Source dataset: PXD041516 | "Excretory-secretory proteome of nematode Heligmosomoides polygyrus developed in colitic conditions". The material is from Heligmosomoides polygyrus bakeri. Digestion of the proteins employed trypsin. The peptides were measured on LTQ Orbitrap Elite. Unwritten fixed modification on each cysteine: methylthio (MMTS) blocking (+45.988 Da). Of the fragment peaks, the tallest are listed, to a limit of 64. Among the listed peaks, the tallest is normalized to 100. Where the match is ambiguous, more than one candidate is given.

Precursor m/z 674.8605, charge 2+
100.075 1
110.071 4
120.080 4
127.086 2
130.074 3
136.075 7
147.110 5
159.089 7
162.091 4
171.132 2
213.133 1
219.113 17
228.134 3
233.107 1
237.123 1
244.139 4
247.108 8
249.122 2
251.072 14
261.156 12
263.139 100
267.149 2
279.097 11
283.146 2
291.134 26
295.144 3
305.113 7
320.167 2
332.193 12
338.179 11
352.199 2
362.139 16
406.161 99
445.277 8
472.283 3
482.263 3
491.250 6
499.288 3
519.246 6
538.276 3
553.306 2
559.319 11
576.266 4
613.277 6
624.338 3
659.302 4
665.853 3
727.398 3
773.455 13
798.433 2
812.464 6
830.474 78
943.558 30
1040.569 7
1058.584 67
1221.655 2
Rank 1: [+26.0157]-TYDIGTLNLANK
ID confidence: moderate, 80%
Precursor neutral mass: 1347.706 Da
Fragment assignments: y(1) = 147.110 | y(2) = 261.156 | y(3) = 332.193 | y(4) = 445.277 | y(5) = 559.319 | y(7) = 773.455 | y(8) = 830.474 | y(9) = 943.558 | y(9)^2 = 472.283 | y(10) = 1058.584 | y(11) = 1221.655 | b(2) = 291.134 | b(3) = 406.161 | b(4) = 519.246 | b(5) = 576.266 | y(8)-H2O = 812.464 | y(10)-H2O = 1040.569 | b(6)-H2O = 659.302 | a(1) = 100.075 | a(2) = 263.139 | a(4) = 491.250 | p-H2O^2 = 665.853 | int(LN) = 228.134 | int(YD) = 279.097 | immonium Y = 136.075